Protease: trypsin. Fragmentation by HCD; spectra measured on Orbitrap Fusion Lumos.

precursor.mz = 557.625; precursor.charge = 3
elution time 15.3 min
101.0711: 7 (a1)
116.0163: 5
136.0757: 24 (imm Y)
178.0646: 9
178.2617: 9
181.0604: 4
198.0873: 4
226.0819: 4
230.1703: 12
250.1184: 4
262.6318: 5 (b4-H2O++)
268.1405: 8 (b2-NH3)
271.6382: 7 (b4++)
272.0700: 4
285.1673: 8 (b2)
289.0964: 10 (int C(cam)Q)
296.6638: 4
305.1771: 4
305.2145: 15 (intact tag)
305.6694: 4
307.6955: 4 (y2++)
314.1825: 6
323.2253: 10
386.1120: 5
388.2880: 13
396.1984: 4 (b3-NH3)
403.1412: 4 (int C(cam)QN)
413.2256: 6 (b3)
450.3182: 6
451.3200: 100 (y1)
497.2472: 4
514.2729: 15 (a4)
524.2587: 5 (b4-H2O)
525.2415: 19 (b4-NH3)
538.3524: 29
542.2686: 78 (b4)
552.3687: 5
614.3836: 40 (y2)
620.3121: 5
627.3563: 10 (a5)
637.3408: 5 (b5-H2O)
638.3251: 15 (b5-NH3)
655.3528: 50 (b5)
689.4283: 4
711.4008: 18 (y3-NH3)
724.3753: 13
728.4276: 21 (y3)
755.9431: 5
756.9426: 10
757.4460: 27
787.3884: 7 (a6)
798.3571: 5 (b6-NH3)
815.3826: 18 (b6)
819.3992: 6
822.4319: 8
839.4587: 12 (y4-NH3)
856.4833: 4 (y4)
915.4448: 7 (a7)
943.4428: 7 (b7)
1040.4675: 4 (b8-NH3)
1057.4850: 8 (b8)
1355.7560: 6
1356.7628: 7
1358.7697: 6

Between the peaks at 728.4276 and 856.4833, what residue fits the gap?
The gap equals 128.0557 and corresponds to glutamine (Q), which has a residue mass of 128.0586.

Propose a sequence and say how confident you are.
QRQEIC(cam)QNYK(tmtpro) (confident, 99%)

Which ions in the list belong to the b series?
b2, b3, b4, b5, b6, b7 and b8.